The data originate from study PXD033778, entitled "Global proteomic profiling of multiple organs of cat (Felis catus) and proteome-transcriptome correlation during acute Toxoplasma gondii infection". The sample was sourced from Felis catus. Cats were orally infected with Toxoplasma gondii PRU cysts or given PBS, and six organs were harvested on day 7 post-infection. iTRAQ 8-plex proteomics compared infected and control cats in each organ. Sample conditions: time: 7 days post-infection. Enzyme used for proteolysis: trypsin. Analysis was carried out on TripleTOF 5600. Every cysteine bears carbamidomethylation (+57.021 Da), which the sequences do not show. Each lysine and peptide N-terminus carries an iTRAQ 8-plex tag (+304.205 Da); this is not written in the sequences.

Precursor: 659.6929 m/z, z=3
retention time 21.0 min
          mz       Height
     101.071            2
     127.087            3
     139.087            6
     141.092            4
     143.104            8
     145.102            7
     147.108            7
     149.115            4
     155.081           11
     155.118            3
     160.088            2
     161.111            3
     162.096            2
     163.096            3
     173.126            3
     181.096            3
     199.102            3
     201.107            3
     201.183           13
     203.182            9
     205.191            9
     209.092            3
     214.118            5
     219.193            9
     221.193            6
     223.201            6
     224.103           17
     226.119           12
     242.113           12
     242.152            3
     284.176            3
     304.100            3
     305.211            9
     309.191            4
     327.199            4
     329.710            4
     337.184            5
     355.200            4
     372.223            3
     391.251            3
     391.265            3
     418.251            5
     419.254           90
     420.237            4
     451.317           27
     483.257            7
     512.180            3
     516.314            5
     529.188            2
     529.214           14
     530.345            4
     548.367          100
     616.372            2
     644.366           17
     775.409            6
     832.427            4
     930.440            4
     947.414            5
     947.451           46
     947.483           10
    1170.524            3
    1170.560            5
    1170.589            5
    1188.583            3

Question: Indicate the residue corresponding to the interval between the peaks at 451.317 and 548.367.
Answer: The match is proline (P): gap 97.050, residue mass 97.053.

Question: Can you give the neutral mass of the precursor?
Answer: Subtract 1.00728 from the m/z and multiply the result by 3: 1976.057 Da.

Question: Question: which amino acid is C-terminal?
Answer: It is lysine (K).

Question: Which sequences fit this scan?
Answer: NPQMGDPGSLQPK, probability 99%

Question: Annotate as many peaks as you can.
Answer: 451.317 [y1], 548.367 [y2], 419.254 [b1], 516.314 [b2], 644.366 [b3], 775.409 [b4], 832.427 [b5], 947.451 [b6], 930.440 [b6-17], 1170.560 [b9-18], 391.265 [a1], 616.372 [a3], 127.087 [int. PG-28], 155.081 [int. PG], 224.103 [int. PGS-18], 226.119 [int. PQ], 242.113 [int. PGS], 355.200 [int. PGSL], 483.257 [int. PGSLQ], 101.071 [Imm-Q], 305.211 [whole tag]